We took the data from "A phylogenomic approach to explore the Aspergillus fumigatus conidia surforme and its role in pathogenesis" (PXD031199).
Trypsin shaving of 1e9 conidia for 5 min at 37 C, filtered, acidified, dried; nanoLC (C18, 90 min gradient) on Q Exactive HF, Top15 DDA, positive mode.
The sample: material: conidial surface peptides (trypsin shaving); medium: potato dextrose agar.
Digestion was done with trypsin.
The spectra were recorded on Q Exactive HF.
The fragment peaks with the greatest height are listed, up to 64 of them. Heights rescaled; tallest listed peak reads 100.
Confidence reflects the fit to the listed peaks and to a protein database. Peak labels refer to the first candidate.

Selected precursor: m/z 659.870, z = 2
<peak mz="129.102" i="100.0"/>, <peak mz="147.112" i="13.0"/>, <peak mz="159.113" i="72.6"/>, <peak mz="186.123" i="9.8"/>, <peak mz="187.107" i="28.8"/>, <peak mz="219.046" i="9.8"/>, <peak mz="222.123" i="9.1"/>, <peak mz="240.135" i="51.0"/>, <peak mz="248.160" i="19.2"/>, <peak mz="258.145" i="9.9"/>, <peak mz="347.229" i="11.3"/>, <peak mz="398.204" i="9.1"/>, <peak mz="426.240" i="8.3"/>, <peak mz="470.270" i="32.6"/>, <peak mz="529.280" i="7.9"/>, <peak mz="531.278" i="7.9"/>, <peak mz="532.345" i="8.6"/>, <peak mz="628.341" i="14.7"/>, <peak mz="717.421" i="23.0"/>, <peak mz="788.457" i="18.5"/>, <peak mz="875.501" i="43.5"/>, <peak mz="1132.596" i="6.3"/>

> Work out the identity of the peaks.
y1 +K	147.112
y2 +T	248.160
y3 +V	347.229
y5 +GK	532.345
y8 +GGA	717.421
y9 +A	788.457
y10 +S	875.501
b2 +SV	187.107
b5 +EKS	531.278
y1-18	129.102
b4-18	426.240
a2	159.113
int GK	186.123
int EK-18	240.135
int EK	258.145

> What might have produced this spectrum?
SVEKSAGGAGKVTK [very high, 99%]

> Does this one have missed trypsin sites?
The enzyme failed to cut after K4 and K11, giving a count of 2.

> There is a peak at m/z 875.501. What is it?
m/z 875.501 corresponds to y10, i.e. the last 10 residues (SAGGAGKVTK), charge 1+.